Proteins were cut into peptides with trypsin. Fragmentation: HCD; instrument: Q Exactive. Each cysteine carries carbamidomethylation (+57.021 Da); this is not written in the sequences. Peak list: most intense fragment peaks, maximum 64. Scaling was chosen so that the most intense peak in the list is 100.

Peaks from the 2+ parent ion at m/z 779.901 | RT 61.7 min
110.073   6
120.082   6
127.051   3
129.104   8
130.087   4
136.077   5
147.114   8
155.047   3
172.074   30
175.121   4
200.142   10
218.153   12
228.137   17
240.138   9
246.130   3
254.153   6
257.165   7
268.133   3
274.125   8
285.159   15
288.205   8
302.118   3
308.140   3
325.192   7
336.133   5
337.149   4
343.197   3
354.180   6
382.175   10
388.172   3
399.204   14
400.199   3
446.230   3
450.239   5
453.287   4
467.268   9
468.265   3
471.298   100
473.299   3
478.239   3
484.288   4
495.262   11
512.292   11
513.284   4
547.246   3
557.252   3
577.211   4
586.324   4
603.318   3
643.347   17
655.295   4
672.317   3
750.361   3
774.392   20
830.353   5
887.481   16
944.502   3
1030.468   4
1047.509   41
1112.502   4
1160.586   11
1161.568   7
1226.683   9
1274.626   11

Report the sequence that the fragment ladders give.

The precursor ion (m/z 779.901, charge 2+) has a neutral mass of 1557.787 Da.

Take water plus a proton (19.018) as the start and read the y series from the C-terminus:
y1 147.114: +128.096 = K
y2 218.153: +71.039 = A
y ion 471.298: +253.145 = maybe P + R; order not shown
y ion 586.324: +115.026 = D
y ion 643.347: +57.023 = G
y ion 774.392: +131.045 = M
y ion 887.481: +113.089 = L/I
y ion 1047.509: +160.028 = C(+57.02)
y ion 1160.586: +113.077 = L/I
y ion 1274.626: +114.040 = N
Remainder from the last y ion to MH+: 284.17 = maybe Q + R; order not shown

Beginning at a proton (1.007), read the b ions from the N-terminus:
b2 172.074: +171.067 = maybe G + N; order not shown
b3 285.159: +113.085 = L/I
b4 399.204: +114.045 = N
b5 512.292: +113.088 = L/I
b6 672.317: +160.025 = C(+57.02)

Sequence with mass gaps: <171.067>LNLCLMGD<253.145>AK. Leu and Ile weigh the same, so both are written L.

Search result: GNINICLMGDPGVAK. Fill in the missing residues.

Gap 171.067 -> GN (171.064)
Gap 253.145 -> PGV (253.143)
Peptide mass: 1557.764 Da (calculated).

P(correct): 99%
Fragment matches: 129.104: y1-H2O; 130.087: y1-NH3; 147.114: y1; 155.047: b2-NH3; 172.074: b2; 200.142: y2-H2O; 218.153: y2; 228.137: int. NI; 246.130: int. IC-CO; 254.153: int. PGV; 257.165: a3; 268.133: b3-NH3; 274.125: int. IC; 285.159: b3; 325.192: int. PGVA; 382.175: b4-NH3; 388.172: int. NIC; 399.204: b4; 471.298: y5; 495.262: b5-NH3; 512.292: b5; 586.324: y6; 643.347: y7; 655.295: b6-NH3; 672.317: b6; 774.392: y8; 887.481: y9; 1030.468: y10-NH3; 1047.509: y10; 1160.586: y11; 1274.626: y12